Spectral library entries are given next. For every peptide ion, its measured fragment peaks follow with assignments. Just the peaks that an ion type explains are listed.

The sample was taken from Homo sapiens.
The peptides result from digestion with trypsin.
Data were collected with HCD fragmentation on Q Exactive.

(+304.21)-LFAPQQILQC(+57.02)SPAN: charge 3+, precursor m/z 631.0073
m/z: 101.0711 | int: 0.12 | label: imm. Q; m/z: 116.0343 | int: 0.01 | label: y1-NH3; m/z: 120.0808 | int: 0.04 | label: imm. F; m/z: 141.1020 | int: 0.16 | label: AP-CO internal; m/z: 157.0968 | int: 0.02 | label: SP-CO internal; m/z: 169.0969 | int: 0.24 | label: AP internal
m/z: 185.0917 | int: 0.04 | label: SP internal; m/z: 187.0707 | int: 0.02 | label: y2-NH3; m/z: 198.1232 | int: 0.03 | label: PQ-CO internal; m/z: 199.1805 | int: 0.02 | label: IL-CO internal; m/z: 204.0975 | int: 0.08 | label: y2; m/z: 214.1545 | int: 0.04 | label: QI-CO internal
m/z: 226.1181 | int: 0.27 | label: PQ internal; m/z: 227.1752 | int: 0.01 | label: IL internal; m/z: 238.1183 | int: 0.01 | label: SPA-H2O internal; m/z: 242.1494 | int: 0.10 | label: QI internal; m/z: 248.0695 | int: 0.02 | label: C(+57.02)S internal; m/z: 256.1285 | int: 0.03 | label: SPA internal
m/z: 257.1232 | int: 0.02 | label: QQ internal; m/z: 283.1396 | int: 0.01 | label: y3-H2O; m/z: 284.1236 | int: 0.06 | label: y3-NH3; m/z: 289.0959 | int: 0.03 | label: QC(+57.02) internal; m/z: 297.1552 | int: 0.01 | label: APQ internal; m/z: 301.1498 | int: 0.18 | label: y3
m/z: 305.2133 | int: 0.04 | label: tag ion; m/z: 354.1763 | int: 0.28 | label: PQQ internal; m/z: 355.2334 | int: 0.02 | label: QIL internal; m/z: 358.1170 | int: 0.01 | label: QC(+57.02)S-H2O internal; m/z: 371.1547 | int: 0.01 | label: y4-NH3; m/z: 376.1276 | int: 0.02 | label: QC(+57.02)S internal
m/z: 388.1821 | int: 0.03 | label: y4; m/z: 390.3027 | int: 0.07 | label: a1; m/z: 402.1787 | int: 0.01 | label: LQC(+57.02) internal; m/z: 418.2975 | int: 0.24 | label: b1; m/z: 467.2606 | int: 0.06 | label: PQQI internal; m/z: 537.3714 | int: 0.04 | label: a2
m/z: 565.3658 | int: 0.39 | label: b2; m/z: 580.3448 | int: 0.02 | label: PQQIL internal; m/z: 608.4084 | int: 0.08 | label: a3; m/z: 636.4026 | int: 1.00 | label: b3; m/z: 733.4528 | int: 0.01 | label: b4; m/z: 833.5169 | int: 0.02 | label: a5
m/z: 861.5135 | int: 0.14 | label: b5; m/z: 961.5753 | int: 0.01 | label: a6; m/z: 972.5436 | int: 0.02 | label: b6-NH3; m/z: 989.5719 | int: 0.11 | label: b6; m/z: 1102.6548 | int: 0.04 | label: b7
Assignment confidence: confident, 99%

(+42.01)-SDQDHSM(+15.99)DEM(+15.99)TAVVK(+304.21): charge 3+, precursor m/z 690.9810
m/z: 101.0714 | int: 0.04 | label: imm. Q; m/z: 102.0554 | int: 0.16 | label: a1; m/z: 110.0716 | int: 0.20 | label: imm. H; m/z: 143.1179 | int: 0.06 | label: AV-CO internal; m/z: 145.0972 | int: 0.05 | label: TA-CO internal; m/z: 155.0812 | int: 0.03 | label: TA-H2O internal
m/z: 171.1128 | int: 0.03 | label: AV internal; m/z: 173.0921 | int: 0.07 | label: TA internal; m/z: 221.0950 | int: 0.02 | label: M(+15.99)T-CO internal; m/z: 225.0980 | int: 0.04 | label: HS internal; m/z: 227.0662 | int: 0.13 | label: b2-H2O; m/z: 231.0798 | int: 0.20 | label: M(+15.99)T-H2O internal
m/z: 244.0929 | int: 0.09 | label: DQ internal; m/z: 245.0770 | int: 0.08 | label: b2; m/z: 249.0903 | int: 0.06 | label: M(+15.99)T internal; m/z: 253.0934 | int: 0.03 | label: DH internal; m/z: 259.0747 | int: 0.05 | label: EM(+15.99)-H2O internal; m/z: 277.0851 | int: 0.05 | label: EM(+15.99) internal
m/z: 305.2143 | int: 0.09 | label: tag ion; m/z: 359.1201 | int: 0.03 | label: DQD internal; m/z: 374.1024 | int: 0.03 | label: M(+15.99)DE-H2O internal; m/z: 392.1125 | int: 0.04 | label: M(+15.99)DE internal; m/z: 451.3199 | int: 1.00 | label: y1; m/z: 470.1497 | int: 0.02 | label: b4-H2O
m/z: 478.6565 | int: 0.03 | label: b8-H2O++; m/z: 479.1503 | int: 0.02 | label: b8-NH3++; m/z: 487.1608 | int: 0.03 | label: DHSM(+15.99) internal; m/z: 487.6619 | int: 0.03 | label: b8++; m/z: 488.1622 | int: 0.04 | label: b4; m/z: 543.1768 | int: 0.03 | label: b9-H2O++
m/z: 550.3884 | int: 0.97 | label: y2; m/z: 552.1775 | int: 0.03 | label: b9++; m/z: 597.2267 | int: 0.07 | label: a5; m/z: 625.2208 | int: 0.15 | label: b5; m/z: 649.4568 | int: 0.37 | label: y3; m/z: 684.2590 | int: 0.03 | label: a6
m/z: 694.2420 | int: 0.05 | label: b6-H2O; m/z: 712.2531 | int: 0.14 | label: b6; m/z: 720.4940 | int: 0.09 | label: y4; m/z: 795.2914 | int: 0.04 | label: b7-CH4SO; m/z: 821.5407 | int: 0.04 | label: y5; m/z: 841.2776 | int: 0.06 | label: b7-H2O
m/z: 859.2890 | int: 0.13 | label: b7; m/z: 910.3174 | int: 0.14 | label: b8-CH4SO; m/z: 956.3043 | int: 0.05 | label: b8-H2O; m/z: 974.3162 | int: 0.28 | label: b8; m/z: 1039.3599 | int: 0.10 | label: b9-CH4SO; m/z: 1075.3652 | int: 0.03 | label: a9
m/z: 1085.3486 | int: 0.05 | label: b9-H2O; m/z: 1103.3589 | int: 0.28 | label: b9; m/z: 1186.4001 | int: 0.03 | label: b10-CH4SO; m/z: 1250.3943 | int: 0.03 | label: b10
Assignment confidence: confident, 99%

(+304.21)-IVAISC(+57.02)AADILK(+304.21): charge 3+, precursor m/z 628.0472
m/z: 115.0865 | int: 0.01 | label: AA-CO internal; m/z: 143.0811 | int: 0.03 | label: AA internal; m/z: 183.1123 | int: 0.03 | label: IS-H2O internal; m/z: 185.1278 | int: 0.02 | label: AI internal; m/z: 187.0708 | int: 0.02 | label: AD internal; m/z: 201.1228 | int: 0.05 | label: IS internal
m/z: 204.0795 | int: 0.04 | label: C(+57.02)A-CO internal; m/z: 229.1180 | int: 0.01 | label: DI internal; m/z: 230.0585 | int: 0.01 | label: SC(+57.02)-H2O internal; m/z: 232.0745 | int: 0.05 | label: C(+57.02)A internal; m/z: 248.0694 | int: 0.07 | label: SC(+57.02) internal; m/z: 258.1076 | int: 0.05 | label: AAD internal
m/z: 300.1548 | int: 0.01 | label: ADI internal; m/z: 303.1113 | int: 0.04 | label: C(+57.02)AA internal; m/z: 305.2133 | int: 0.12 | label: tag ion; m/z: 319.1060 | int: 0.06 | label: SC(+57.02)A internal; m/z: 390.1431 | int: 0.02 | label: SC(+57.02)AA internal; m/z: 390.3025 | int: 0.08 | label: a1
m/z: 418.1377 | int: 0.06 | label: C(+57.02)AAD internal; m/z: 418.2973 | int: 0.26 | label: b1; m/z: 451.3188 | int: 0.65 | label: y1; m/z: 517.3656 | int: 0.30 | label: b2; m/z: 560.4065 | int: 0.03 | label: a3; m/z: 564.4025 | int: 0.49 | label: y2
m/z: 588.4025 | int: 1.00 | label: b3; m/z: 673.4910 | int: 0.03 | label: a4; m/z: 677.4861 | int: 0.08 | label: y3; m/z: 701.4863 | int: 0.33 | label: b4; m/z: 770.5074 | int: 0.12 | label: b5-H2O; m/z: 788.5176 | int: 0.11 | label: b5
m/z: 792.5113 | int: 0.08 | label: y4; m/z: 863.5481 | int: 0.04 | label: y5; m/z: 930.5349 | int: 0.02 | label: b6-H2O; m/z: 948.5479 | int: 0.02 | label: b6; m/z: 1205.6487 | int: 0.05 | label: b9
Assignment confidence: confident, 99%

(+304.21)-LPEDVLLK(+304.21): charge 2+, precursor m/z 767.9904
m/z: 102.0553 | int: 0.01 | label: imm. E; m/z: 199.1077 | int: 0.02 | label: PE-CO internal; m/z: 215.1027 | int: 0.01 | label: DV internal; m/z: 227.1025 | int: 0.06 | label: PE internal; m/z: 305.2141 | int: 0.48 | label: tag ion; m/z: 328.1864 | int: 0.02 | label: DVL internal
m/z: 342.1295 | int: 0.22 | label: PED internal; m/z: 390.3034 | int: 0.57 | label: a1; m/z: 418.2984 | int: 1.00 | label: b1; m/z: 441.1980 | int: 0.15 | label: PEDV internal; m/z: 451.3198 | int: 0.46 | label: y1; m/z: 554.2820 | int: 0.11 | label: PEDVL internal
m/z: 564.4040 | int: 0.25 | label: y2; m/z: 644.3926 | int: 0.03 | label: b3; m/z: 667.3649 | int: 0.03 | label: PEDVLL internal; m/z: 677.4875 | int: 0.17 | label: y3; m/z: 759.4205 | int: 0.22 | label: b4; m/z: 776.5566 | int: 0.10 | label: y4
m/z: 830.4959 | int: 0.02 | label: a5; m/z: 858.4886 | int: 0.12 | label: b5; m/z: 891.5810 | int: 0.05 | label: y5; m/z: 971.5742 | int: 0.10 | label: b6; m/z: 1020.6196 | int: 0.02 | label: y6; m/z: 1084.6575 | int: 0.05 | label: b7
m/z: 1099.6654 | int: 0.01 | label: y7-H2O; m/z: 1117.6792 | int: 0.25 | label: y7
Assignment confidence: confident, 99%

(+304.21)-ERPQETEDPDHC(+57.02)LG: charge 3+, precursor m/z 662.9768
m/z: 102.0555 | int: 0.01 | label: imm. E; m/z: 110.0716 | int: 1.00 | label: imm. H; m/z: 112.0872 | int: 0.02 | label: imm. R-NH3; m/z: 213.0872 | int: 0.03 | label: DP internal; m/z: 225.0987 | int: 0.01 | label: DH-CO internal; m/z: 226.1185 | int: 0.03 | label: PQ internal
m/z: 231.0973 | int: 0.01 | label: ET internal; m/z: 246.1270 | int: 0.20 | label: C(+57.02)L-CO internal; m/z: 253.0926 | int: 0.02 | label: DH internal; m/z: 270.1025 | int: 0.01 | label: HC(+57.02)-CO internal; m/z: 274.1216 | int: 0.08 | label: C(+57.02)L internal; m/z: 295.6823 | int: 0.02 | label: b2++
m/z: 298.0963 | int: 0.05 | label: HC(+57.02) internal; m/z: 305.2155 | int: 0.02 | label: tag ion; m/z: 328.1125 | int: 0.02 | label: DPD internal; m/z: 349.1558 | int: 0.04 | label: y3; m/z: 350.1453 | int: 0.09 | label: PDH internal; m/z: 355.1591 | int: 0.01 | label: PQE internal
m/z: 413.1259 | int: 0.02 | label: DHC(+57.02) internal; m/z: 434.2572 | int: 0.04 | label: b1; m/z: 472.7598 | int: 0.02 | label: b5++; m/z: 486.2119 | int: 0.03 | label: y4; m/z: 510.1765 | int: 0.02 | label: PDHC(+57.02) internal; m/z: 573.3313 | int: 0.04 | label: b2-NH3
m/z: 587.8040 | int: 0.06 | label: b7++; m/z: 590.3566 | int: 0.02 | label: b2; m/z: 636.3113 | int: 0.02 | label: b8-H2O++; m/z: 636.8154 | int: 0.03 | label: b8-H2O++ isotope; m/z: 645.3182 | int: 0.58 | label: b8++; m/z: 693.8482 | int: 0.02 | label: b9++
m/z: 698.2892 | int: 0.03 | label: y6; m/z: 751.3580 | int: 0.44 | label: b10++; m/z: 811.3795 | int: 0.02 | label: b11-NH3++; m/z: 1289.6168 | int: 0.04 | label: b8; m/z: 1501.6969 | int: 0.03 | label: b10
Assignment confidence: confident, 98%

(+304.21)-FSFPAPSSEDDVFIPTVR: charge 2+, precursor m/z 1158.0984
m/z: 112.0872 | int: 0.03 | label: imm. R-NH3; m/z: 120.0809 | int: 0.14 | label: imm. F; m/z: 141.1022 | int: 0.04 | label: PA-CO internal; m/z: 158.0924 | int: 0.07 | label: y1-NH3; m/z: 167.0814 | int: 0.03 | label: PS-H2O internal; m/z: 169.0970 | int: 0.06 | label: PA internal
m/z: 171.1126 | int: 0.03 | label: PT-CO internal; m/z: 175.1189 | int: 0.42 | label: y1; m/z: 181.0975 | int: 0.07 | label: PT-H2O internal; m/z: 185.0922 | int: 0.04 | label: PS internal; m/z: 199.1077 | int: 0.06 | label: PT internal; m/z: 201.1238 | int: 0.03 | label: TV internal
m/z: 215.1026 | int: 0.03 | label: DV internal; m/z: 257.1608 | int: 0.06 | label: y2-NH3; m/z: 274.1870 | int: 0.08 | label: y2; m/z: 280.1657 | int: 0.06 | label: PTV-H2O internal; m/z: 298.1757 | int: 0.04 | label: PTV internal; m/z: 305.2140 | int: 0.27 | label: tag ion
m/z: 362.1709 | int: 0.04 | label: DVF internal; m/z: 401.1668 | int: 0.06 | label: PSSE internal; m/z: 424.2879 | int: 0.40 | label: a1; m/z: 447.1353 | int: 0.04 | label: SEDD internal; m/z: 452.2827 | int: 0.72 | label: b1; m/z: 454.2776 | int: 0.03 | label: y4-H2O
m/z: 455.2609 | int: 0.31 | label: y4-NH3; m/z: 472.2878 | int: 0.69 | label: y4; m/z: 511.3199 | int: 0.14 | label: a2; m/z: 516.1932 | int: 0.12 | label: PSSED internal; m/z: 521.3042 | int: 0.17 | label: b2-H2O; m/z: 539.3148 | int: 0.83 | label: b2
m/z: 568.3459 | int: 0.03 | label: y5-NH3; m/z: 585.3718 | int: 0.15 | label: y5; m/z: 631.2202 | int: 0.24 | label: PSSEDD internal; m/z: 658.3882 | int: 0.50 | label: a3; m/z: 668.3729 | int: 0.19 | label: b3-H2O; m/z: 686.3833 | int: 0.51 | label: b3
m/z: 732.4402 | int: 0.15 | label: y6; m/z: 783.4349 | int: 0.08 | label: b4; m/z: 826.4785 | int: 0.09 | label: a5; m/z: 831.5084 | int: 1.00 | label: y7; m/z: 854.4733 | int: 0.31 | label: b5; m/z: 929.5156 | int: 0.04 | label: y8-NH3
m/z: 946.5356 | int: 0.58 | label: y8; m/z: 1044.5402 | int: 0.03 | label: y9-NH3; m/z: 1061.5632 | int: 0.14 | label: y9; m/z: 1190.6053 | int: 0.03 | label: y10; m/z: 1277.6412 | int: 0.06 | label: y11; m/z: 1364.6658 | int: 0.05 | label: y12
m/z: 1461.7219 | int: 0.29 | label: y13; m/z: 1484.6873 | int: 0.05 | label: b11; m/z: 1532.7599 | int: 0.07 | label: y14; m/z: 1611.8042 | int: 0.03 | label: y15-H2O; m/z: 1612.8044 | int: 0.04 | label: y15-H2O isotope; m/z: 1629.8135 | int: 0.47 | label: y15
m/z: 1776.8834 | int: 0.06 | label: y16; m/z: 1863.9187 | int: 0.10 | label: y17
Assignment confidence: confident, 99%